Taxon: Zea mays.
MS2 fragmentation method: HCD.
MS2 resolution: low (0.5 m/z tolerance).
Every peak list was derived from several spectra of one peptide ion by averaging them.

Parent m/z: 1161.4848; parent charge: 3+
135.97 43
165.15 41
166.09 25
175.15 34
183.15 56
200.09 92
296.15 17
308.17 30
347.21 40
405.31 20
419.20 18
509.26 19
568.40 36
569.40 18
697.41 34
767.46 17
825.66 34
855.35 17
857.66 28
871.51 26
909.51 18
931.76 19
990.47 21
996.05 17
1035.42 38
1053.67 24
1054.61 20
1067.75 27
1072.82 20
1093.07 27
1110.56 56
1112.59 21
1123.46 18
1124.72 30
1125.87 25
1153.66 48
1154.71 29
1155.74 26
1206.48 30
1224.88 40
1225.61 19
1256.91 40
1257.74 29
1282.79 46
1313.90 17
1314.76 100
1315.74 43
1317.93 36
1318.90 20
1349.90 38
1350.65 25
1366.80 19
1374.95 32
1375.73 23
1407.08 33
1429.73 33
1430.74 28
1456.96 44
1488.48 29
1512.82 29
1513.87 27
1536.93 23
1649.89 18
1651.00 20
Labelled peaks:
m/z 175.15: y1 +R
m/z 405.31: y3 +MV
m/z 568.40: y4 +Y
m/z 697.41: y5 +E
m/z 909.51: y7 +LV
m/z 1053.67: y9 +GS
m/z 1110.56: y10 +G
m/z 1429.73: y13 +DGF
m/z 857.66: y15++ +HM[+15.9949]
m/z 1067.75: y19++
m/z 1256.91: y22++ +TYD
m/z 1349.90: y24++ +AD
m/z 1407.08: y25++ +N
m/z 1488.48: y26++ +Y
m/z 200.09: b2 +AQ
m/z 347.21: b3 +F
m/z 855.35: b7
m/z 183.15: b2-NH3
m/z 1206.48: y21++ or b21-H2O++
m/z 1314.76: y12 or y23++
m/z 135.97: imm Y
m/z 569.40: y4 isotope
m/z 1054.61: y9 isotope
m/z 1430.74: y13 isotope
Best hit: AQFC[+57.0215]YNADTYDSN[+0.9840]AFHM[+15.9949]DGFGGSLVEYMVR
Est. probability: 90%
Alternative assignments: AQFC[+57.0215]YN[+0.9840]ADTYDSNAFHM[+15.9949]DGFGGSLVEYMVR (10%)
The doubt is over which residue is modified.
Mods: carbamidomethylation on C4, deamidation on N13 and oxidation on M17 | Formula: C152H212N38O51S3 | Calculated monoisotopic mass: 3481.4326 Da | Protein's organism: Zea mays